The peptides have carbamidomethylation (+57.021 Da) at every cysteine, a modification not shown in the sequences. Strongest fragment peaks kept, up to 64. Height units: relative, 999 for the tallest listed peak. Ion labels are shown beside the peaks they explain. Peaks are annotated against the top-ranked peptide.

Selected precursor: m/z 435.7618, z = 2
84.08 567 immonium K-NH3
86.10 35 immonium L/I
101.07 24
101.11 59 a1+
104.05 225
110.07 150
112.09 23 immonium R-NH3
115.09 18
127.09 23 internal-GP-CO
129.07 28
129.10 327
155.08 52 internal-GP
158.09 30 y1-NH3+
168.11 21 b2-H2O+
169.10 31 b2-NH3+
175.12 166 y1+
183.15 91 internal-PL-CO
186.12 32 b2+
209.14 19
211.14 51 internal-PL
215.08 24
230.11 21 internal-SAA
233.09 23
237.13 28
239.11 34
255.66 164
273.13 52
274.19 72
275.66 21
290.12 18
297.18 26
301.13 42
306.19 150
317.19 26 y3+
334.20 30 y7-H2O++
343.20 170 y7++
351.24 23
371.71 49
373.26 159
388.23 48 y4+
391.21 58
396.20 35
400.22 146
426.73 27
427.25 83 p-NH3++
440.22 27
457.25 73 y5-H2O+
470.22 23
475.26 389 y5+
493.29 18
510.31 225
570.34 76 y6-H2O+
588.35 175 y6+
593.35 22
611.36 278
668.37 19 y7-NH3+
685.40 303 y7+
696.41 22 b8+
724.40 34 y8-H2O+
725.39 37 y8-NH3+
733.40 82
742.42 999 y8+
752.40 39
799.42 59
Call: KGPLSAAAR, probability 0.99
Mods: none; Share of listed intensity explained: 58%; Taxon: Toxoplasma gondii; Measured neutral mass: 869.509 Da
Probably co-isolated: AGMTHVVR [z=2] - b2+ 129.07, y2+ 274.19, y3+ 373.26, y4+ 510.31, y5+ 611.36, y7+ 799.42

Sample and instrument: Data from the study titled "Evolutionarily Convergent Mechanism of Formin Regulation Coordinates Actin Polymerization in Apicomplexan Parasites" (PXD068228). Biological source: Toxoplasma gondii ME49. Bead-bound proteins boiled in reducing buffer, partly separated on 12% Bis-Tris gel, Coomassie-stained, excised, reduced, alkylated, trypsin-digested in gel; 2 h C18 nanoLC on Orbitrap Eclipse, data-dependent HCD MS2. Digestion: trypsin. The spectra were recorded on Orbitrap Eclipse.